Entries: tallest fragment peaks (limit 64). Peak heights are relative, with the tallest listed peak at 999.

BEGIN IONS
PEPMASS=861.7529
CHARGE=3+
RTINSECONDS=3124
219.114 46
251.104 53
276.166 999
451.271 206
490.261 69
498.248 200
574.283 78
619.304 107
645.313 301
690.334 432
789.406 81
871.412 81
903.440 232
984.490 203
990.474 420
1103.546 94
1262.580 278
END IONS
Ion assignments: 219.114 = internal AF, 276.166 = y(2), 490.261 = y(4), 498.248 = b(5), 574.283 = b(10)^2+, 619.304 = y(5), 645.313 = b(6), 690.334 = y(6), 789.406 = y(7), 871.412 = b(8), 903.440 = y(8), 984.490 = b(9), 990.474 = y(9), 1262.580 = b(11)
Putative peptide: AAFAHFPELYDFALSNVAEVDTR, probability 99%
Molecular formula: C119H171N29O36
Theoretical neutral mass: 2582.2442 Da
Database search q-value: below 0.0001
From protein: RNA helicase aquarius (AQR, O60306)
Residues: 340-362
Taxon: Homo sapiens
Observed mass: 2582.237 Da
Residues whose order the peaks leave open: A1-H5, P7-E8, F12-L14, V20-D21, T22-R23

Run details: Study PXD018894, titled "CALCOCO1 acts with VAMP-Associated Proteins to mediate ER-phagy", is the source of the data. The biological source of the sample is Homo sapiens. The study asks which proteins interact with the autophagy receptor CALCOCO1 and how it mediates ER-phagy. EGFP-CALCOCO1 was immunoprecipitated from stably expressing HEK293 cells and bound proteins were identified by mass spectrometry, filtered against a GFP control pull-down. Protease used: trypsin. Spectra from Q Exactive, fragmentation method HCD.